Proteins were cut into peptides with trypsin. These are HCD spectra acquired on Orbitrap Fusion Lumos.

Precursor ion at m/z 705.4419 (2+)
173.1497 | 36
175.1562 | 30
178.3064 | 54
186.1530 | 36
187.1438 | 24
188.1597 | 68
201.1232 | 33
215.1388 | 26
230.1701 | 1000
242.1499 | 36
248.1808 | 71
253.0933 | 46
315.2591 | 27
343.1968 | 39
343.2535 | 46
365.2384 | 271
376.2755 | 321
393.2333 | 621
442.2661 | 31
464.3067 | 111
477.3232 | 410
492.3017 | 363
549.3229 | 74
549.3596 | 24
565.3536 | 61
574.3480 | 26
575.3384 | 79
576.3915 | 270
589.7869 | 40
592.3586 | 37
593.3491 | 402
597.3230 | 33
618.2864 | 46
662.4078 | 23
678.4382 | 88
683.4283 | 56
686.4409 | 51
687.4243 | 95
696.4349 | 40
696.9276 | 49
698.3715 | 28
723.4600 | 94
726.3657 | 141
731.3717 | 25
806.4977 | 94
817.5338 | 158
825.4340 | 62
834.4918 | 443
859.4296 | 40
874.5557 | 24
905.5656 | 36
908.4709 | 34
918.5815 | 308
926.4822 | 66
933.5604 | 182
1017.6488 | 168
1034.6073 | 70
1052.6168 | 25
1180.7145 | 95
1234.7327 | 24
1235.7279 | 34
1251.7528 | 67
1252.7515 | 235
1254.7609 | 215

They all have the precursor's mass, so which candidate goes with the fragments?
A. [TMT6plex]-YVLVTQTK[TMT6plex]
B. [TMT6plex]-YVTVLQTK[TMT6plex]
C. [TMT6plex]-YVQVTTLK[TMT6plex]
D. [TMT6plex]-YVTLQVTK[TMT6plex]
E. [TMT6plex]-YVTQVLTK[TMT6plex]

The peptide is [TMT6plex]-YVTLQVTK[TMT6plex] (D). Per candidate, the matched b and y ions number 8 for A, 10 for B, 6 for C, 12 for D and 10 for E.

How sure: 99%
Peak labels: [(230.1701, "cleaved tag"), (393.2333, "b1"), (834.4918, "b5"), (477.3232, "y2"), (593.3491, "b3"), (492.3017, "b2"), (376.2755, "y1"), (918.5815, "y6"), (365.2384, "a1"), (576.3915, "y3"), (933.5604, "b6"), (1017.6488, "y7"), (817.5338, "y5"), (464.3067, "a2"), (687.4243, "y4-NH3"), (806.4977, "a5"), (575.3384, "b3-H2O"), (1034.6073, "b7"), (565.3536, "a3"), (686.4409, "y4-H2O"), (696.9276, "parent-NH3++"), (696.4349, "parent-H2O++"), (343.1968, "int(TLQ)"), (242.1499, "int(LQ)"), (905.5656, "a6"), (201.1232, "int(VT)"), (442.2661, "int(VTLQ)"), (215.1388, "int(TL)"), (187.1438, "int(TL-CO)")]